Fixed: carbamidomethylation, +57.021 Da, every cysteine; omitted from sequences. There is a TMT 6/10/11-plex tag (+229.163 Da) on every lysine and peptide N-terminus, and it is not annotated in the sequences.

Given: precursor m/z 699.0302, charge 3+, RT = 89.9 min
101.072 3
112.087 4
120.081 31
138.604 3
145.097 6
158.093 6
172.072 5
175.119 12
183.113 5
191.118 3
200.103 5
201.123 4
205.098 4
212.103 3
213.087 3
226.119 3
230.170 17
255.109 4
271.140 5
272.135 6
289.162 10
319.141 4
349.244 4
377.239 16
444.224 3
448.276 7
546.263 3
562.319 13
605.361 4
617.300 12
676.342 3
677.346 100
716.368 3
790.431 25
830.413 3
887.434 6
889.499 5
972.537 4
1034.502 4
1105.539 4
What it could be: {"FANDLVTAFGNVAQENR": 0.99}
Modifications: only the fixed ones
Mass error: -0.4 ppm
Intensity explained: 91%
Backbone bonds with an ion: 15 of 16
Organism: Drosophila melanogaster
Precursor neutral mass: 2094.069 Da
Order not shown by the fragments: Q14-E15
Peak assignments:
175.119,y1
289.162,y2
546.263,y4
617.300,y5
716.368,y6
830.413,y7
887.434,y8
444.224,y8++
1034.502,y9
1105.539,y10
377.239,b1
448.276,b2
562.319,b3
677.346,b4
790.431,b5
889.499,b6
158.093,y1-NH3
272.135,y2-NH3
972.537,b7-H2O
349.244,a1
172.072,int GN
183.113,int VT-H2O
200.103,int AQ
201.123,int VT
205.098,int FG
271.140,int GNV
319.141,int FGN
101.072,Q immonium
112.087,R-NH3 immonium
120.081,F immonium
230.170,cleaved tag

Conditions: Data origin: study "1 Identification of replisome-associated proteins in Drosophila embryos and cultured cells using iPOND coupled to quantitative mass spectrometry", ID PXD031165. Origin (species): Drosophila melanogaster. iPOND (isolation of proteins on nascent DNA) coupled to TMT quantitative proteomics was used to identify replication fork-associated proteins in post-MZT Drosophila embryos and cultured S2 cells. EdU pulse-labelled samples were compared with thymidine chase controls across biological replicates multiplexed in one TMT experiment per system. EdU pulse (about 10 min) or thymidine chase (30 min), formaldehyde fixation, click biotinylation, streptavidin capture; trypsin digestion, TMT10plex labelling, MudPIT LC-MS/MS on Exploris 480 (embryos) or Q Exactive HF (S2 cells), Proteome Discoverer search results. Conditions of this sample: material: whole embryos; time: 3-5 h after egg laying (post-MZT); extract: iPOND streptavidin pull-down of EdU-labelled nascent chromatin; multiplexed conditions: EdU pulse and thymidine chase replicates. The protease used was trypsin. Dissociation method: HCD.